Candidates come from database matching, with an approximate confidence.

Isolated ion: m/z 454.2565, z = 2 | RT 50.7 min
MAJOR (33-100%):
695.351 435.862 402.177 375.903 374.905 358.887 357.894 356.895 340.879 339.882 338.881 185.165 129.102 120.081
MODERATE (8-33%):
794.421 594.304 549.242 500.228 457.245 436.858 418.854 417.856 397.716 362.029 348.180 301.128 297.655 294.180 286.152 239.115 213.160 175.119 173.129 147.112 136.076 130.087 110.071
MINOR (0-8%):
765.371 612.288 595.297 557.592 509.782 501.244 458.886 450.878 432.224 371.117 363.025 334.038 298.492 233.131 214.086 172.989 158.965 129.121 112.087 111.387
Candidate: LVTHYFK
Assignment confidence: firm, 99%
Monoisotopic mass: 906.4963 Da
Error: +2.3 ppm
Matched intensity: 36%
Cleavages seen: 6 of 6
Protein match: Alcohol dehydrogenase, zinc-containing (SPD_1865, A0A0H2ZRI0)
Protein positions: 315-321
Observed mass: 906.498 Da
Stretches of unproven order: none
Assigned peaks: a2+ (185.165), y5+ (695.351), y1-H2O+ (129.102), internal THY (402.177), immonium F (120.081), y1+ (147.112), y3+ (457.245), y6+ (794.421), y1-NH3+ (130.087), y2+ (294.180), immonium H (110.071), immonium Y (136.076), y4+ (594.304), b2+ (213.160), y5++ (348.180), internal THYF (549.242), y4++ (297.655), y6++ (397.716), internal VTHY (501.244)

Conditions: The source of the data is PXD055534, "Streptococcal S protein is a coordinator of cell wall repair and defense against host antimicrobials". The sample derives from Streptococcus pneumoniae D39. The sample: strain: D39; material: cell lysate; medium: C+Y medium; time: exponential phase (OD600 0.2); extract: GFP-Trap pull-down. Enzymatic digestion was performed using trypsin. Instrument used: Orbitrap Exploris 480.